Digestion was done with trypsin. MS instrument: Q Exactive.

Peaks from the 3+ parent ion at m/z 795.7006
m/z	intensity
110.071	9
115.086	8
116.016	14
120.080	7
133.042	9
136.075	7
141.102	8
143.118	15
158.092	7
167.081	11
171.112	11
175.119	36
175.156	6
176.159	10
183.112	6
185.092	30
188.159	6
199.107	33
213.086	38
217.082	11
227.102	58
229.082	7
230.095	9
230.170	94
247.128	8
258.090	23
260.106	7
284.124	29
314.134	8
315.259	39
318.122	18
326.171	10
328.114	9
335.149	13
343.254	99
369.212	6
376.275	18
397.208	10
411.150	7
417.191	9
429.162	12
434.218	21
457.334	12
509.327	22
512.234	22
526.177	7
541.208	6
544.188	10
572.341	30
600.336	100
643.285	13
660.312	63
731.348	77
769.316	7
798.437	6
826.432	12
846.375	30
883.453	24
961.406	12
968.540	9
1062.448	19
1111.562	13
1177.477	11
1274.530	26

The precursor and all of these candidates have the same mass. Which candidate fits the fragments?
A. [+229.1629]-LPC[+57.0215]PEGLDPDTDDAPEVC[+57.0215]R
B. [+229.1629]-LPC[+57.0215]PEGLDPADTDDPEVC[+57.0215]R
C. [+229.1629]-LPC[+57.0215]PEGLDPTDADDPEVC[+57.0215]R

Best fit: A
How many b and y ions match? 15 for A, 11 for B and 12 for C.

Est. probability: 0.99
What each peak is:
133.04	immonium C(cam)
143.12	internal GL-CO
158.09	y1-NH3
171.11	internal GL
175.12	y1
185.09	internal DP-CO
199.11	internal PE-CO
213.09	internal DP
217.08	internal DT
227.10	internal PE
230.10	internal PC[+57.0215]-CO
230.17	intact tag
258.09	internal PC[+57.0215]
260.11	internal VC[+57.0215]
284.12	internal PEG
314.13	internal PDT
315.26	a1
318.12	y2-NH3
326.17	internal LDP
328.11	internal DPD
335.15	y2
343.25	b1
397.21	internal PEGL
417.19	y3-NH3
429.16	internal DPDT
434.22	y3
512.23	internal PEGLD
541.21	internal PC[+57.0215]PEG
544.19	internal PDTDD
572.34	a3
600.34	b3
643.29	y5-NH3
660.31	y5
731.35	y6
798.44	a5
826.43	b5
846.38	y7
883.45	b6
961.41	y8
1062.45	y9
1111.56	b8
1177.48	y10
1274.53	y11